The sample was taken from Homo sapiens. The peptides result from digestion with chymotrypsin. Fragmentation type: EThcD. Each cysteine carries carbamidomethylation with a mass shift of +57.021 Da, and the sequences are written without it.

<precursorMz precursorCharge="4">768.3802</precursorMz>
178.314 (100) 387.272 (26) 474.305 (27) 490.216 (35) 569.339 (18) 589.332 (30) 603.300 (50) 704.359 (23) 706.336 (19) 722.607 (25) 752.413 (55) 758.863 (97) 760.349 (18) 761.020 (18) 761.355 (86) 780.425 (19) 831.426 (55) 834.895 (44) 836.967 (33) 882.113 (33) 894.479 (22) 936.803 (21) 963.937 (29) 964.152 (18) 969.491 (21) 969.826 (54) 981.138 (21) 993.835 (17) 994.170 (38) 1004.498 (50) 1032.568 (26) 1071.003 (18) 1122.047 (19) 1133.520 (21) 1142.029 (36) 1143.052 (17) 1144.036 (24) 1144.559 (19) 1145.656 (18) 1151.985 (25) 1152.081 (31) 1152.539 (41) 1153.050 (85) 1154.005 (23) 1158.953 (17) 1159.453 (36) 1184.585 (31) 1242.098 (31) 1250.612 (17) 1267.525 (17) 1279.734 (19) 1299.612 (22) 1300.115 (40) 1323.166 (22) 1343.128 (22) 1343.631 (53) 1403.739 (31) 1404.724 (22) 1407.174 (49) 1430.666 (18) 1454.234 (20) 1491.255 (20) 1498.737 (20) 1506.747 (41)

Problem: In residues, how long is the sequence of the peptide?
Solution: The peptide is 26 residues long.

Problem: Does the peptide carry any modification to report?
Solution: No modifications to list.

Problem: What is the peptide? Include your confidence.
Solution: IQKSDDKVTLEERLDKACEPGVDYVY, probability 0.99

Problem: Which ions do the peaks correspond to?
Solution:
- 387.27: c3
- 474.31: c4
- 589.33: c5
- 704.36: c6
- 780.43: c13^2
- 834.90: z14^2
- 836.97: c14^2
- 882.11: c23^3
- 894.48: c15^2
- 963.94: z16^2
- 969.49: c25^3
- 969.83: c25^3 isotope
- 981.14: z25^3
- 1032.57: c9
- 1071.00: z18^2
- 1145.66: c10
- 1184.59: z20^2
- 1242.10: z21^2
- 1299.61: z22^2
- 1300.12: z22^2 isotope
- 1343.13: z23^2
- 1343.63: z23^2 isotope
- 1403.74: c12
- 1407.17: z24^2

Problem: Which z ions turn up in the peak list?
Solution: z14, z16, z18, z20, z21, z22, z23, z24 and z25.